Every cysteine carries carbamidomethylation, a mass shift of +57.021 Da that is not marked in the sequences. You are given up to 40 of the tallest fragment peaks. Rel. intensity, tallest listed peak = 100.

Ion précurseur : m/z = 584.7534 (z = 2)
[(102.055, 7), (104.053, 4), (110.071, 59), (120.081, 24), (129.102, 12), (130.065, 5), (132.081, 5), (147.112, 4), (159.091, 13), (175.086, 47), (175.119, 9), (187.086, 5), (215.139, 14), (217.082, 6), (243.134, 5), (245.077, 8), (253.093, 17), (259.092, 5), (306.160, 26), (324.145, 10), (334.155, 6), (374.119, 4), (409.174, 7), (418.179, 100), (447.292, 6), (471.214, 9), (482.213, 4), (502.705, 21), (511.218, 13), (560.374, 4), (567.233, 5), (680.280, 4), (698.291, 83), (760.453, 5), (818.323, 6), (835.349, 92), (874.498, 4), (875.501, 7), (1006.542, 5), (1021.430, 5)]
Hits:
#1 FWHDTCFR (almost certain)
Calculated mass: 1167.4920 Da | Error: +0.2 ppm | Bond coverage: 5 of 7 | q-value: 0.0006 | From protein: Four and a half LIM domains protein 1 (FHL1, Q13642) | Residues: 60-67 | Organism: Homo sapiens
Peak identities:
[(102.055, 7) n/a, (104.053, 4) n/a, (110.071, 59) Imm-H, (120.081, 24) Imm-F, (129.102, 12) n/a, (130.065, 5) n/a, (132.081, 5) n/a, (147.112, 4) n/a, (159.091, 13) Imm-W, (175.086, 47) n/a, (175.119, 9) y1+, (187.086, 5) n/a, (215.139, 14) n/a, (217.082, 6) internal DT, (243.134, 5) n/a, (245.077, 8) n/a, (253.093, 17) internal HD, (259.092, 5) n/a, (306.160, 26) a2+, (324.145, 10) internal WH, (334.155, 6) b2+, (374.119, 4) n/a, (409.174, 7) y6-H2O++, (418.179, 100) y6++, (447.292, 6) n/a, (471.214, 9) b3+, (482.213, 4) y3+, (502.705, 21) y7-NH3++, (511.218, 13) y7++, (560.374, 4) n/a, (567.233, 5) n/a, (680.280, 4) y5-H2O+, (698.291, 83) y5+, (760.453, 5) n/a, (818.323, 6) y6-NH3+, (835.349, 92) y6+, (874.498, 4) n/a, (875.501, 7) n/a, (1006.542, 5) n/a, (1021.430, 5) y7+]
Probable co-eluting peptide: LEDEEEMNAELTAKK (3+), giving y1+ 147.112, b2+ 243.134, y4+ 447.292, y5+ 560.374, y7+ 760.453, y8+ 874.498

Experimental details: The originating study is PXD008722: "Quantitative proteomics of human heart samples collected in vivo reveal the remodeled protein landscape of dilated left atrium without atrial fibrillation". Source species: Homo sapiens. Sample conditions: material: right atrium biopsy; clinical group: mitral valve regurgitation; fraction: 5. The peptides come from proteins digested with trypsin. Spectra were acquired by HCD fragmentation; the instrument was Q Exactive.